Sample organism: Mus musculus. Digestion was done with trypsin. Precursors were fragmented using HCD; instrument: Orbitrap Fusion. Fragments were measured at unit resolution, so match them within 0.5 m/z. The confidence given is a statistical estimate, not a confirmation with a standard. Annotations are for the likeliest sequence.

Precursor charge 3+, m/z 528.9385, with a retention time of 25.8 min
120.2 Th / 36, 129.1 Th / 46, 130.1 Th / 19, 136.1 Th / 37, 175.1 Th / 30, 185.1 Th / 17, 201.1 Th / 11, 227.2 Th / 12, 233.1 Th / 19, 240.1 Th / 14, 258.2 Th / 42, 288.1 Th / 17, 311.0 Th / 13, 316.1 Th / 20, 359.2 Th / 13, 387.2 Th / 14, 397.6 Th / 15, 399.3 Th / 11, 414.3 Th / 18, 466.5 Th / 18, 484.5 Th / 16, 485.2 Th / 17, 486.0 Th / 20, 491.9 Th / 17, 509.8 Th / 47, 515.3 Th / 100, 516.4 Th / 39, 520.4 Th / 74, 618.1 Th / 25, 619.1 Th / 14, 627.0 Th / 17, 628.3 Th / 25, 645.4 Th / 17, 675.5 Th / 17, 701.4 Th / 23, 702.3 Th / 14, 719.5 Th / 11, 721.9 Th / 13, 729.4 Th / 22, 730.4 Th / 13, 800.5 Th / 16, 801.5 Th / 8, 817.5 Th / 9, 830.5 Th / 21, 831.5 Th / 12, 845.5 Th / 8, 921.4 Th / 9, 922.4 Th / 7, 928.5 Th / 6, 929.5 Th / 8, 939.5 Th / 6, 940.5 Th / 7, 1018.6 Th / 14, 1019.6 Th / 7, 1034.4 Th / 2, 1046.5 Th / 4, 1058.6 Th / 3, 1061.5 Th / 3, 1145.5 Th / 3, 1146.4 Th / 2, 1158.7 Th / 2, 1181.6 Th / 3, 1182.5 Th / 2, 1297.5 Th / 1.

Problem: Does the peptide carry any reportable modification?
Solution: Nope.

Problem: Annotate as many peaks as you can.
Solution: 175.1 y1+ +R, 515.3 y4+ +PKD, 258.2 y4++, 628.3 y5+ +I, 729.4 y6+ +T, 830.5 y7+ +T, 466.5 y8++ +T, 1018.6 y9+ +S, 509.8 y9++, 1181.6 y10+ +Y, 627.0 y11++ +A, 618.1 y11-H2O++, 316.1 b3-NH3+, 387.2 b4-NH3+, 939.5 b9-H2O+, 940.5 b9-NH3+, 120.2 Imm-F, 136.1 Imm-Y, 516.4 y4+ isotope, 730.4 y6+ isotope, 831.5 y7+ isotope, 1019.6 y9+ isotope, 1182.5 y10+ isotope

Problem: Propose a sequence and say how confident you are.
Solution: QGFAYSTTTIPKDR
Confidence: 99%
Other candidates: nothing close

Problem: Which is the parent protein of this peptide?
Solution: Sickle tail protein (Skt, A2AQ25), residues 544 to 557; number of other genes with the same peptide: 1.

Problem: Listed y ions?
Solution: y1, y4, y5, y6, y7, y8, y9, y10 and y11.

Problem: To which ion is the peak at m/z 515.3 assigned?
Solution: It is y4+ at m/z 515.3: the last 4 residues (PKDR), charge 1+.